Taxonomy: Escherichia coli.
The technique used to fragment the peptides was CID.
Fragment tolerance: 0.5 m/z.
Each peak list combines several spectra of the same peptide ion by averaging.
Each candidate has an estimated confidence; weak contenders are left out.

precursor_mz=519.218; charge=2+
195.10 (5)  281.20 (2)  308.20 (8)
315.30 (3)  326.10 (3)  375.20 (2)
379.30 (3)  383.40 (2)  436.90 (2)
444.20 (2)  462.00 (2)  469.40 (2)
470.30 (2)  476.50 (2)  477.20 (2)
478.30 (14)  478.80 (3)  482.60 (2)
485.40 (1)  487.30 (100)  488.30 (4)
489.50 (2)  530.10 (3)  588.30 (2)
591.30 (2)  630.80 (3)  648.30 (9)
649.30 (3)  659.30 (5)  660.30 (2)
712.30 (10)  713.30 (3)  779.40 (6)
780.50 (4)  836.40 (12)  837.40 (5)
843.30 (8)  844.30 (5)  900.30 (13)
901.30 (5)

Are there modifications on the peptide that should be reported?
Yes. To report: oxidation on M8.

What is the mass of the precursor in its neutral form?
The value is 1036.421 Da, the product of (m/z − 1.00728) and 2.

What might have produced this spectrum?
HGMGFEGM[Oxidation]R (99%)

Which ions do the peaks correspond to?
379.30 y_3+ +GM[Oxidation]R; 712.30 y_6+ +GFE; 843.30 y_7+ +M; 900.30 y_8+ +G; 195.10 b_2+ +HG; 326.10 b_3+ +M; 530.10 b_5+ +GF; 659.30 b_6+ +E; 308.20 b_3-H2O+; 660.30 b_6+ isotope; 713.30 y_6+ isotope; 844.30 y_7+ isotope; 901.30 y_8+ isotope

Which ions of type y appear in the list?
y3, y6, y7 and y8.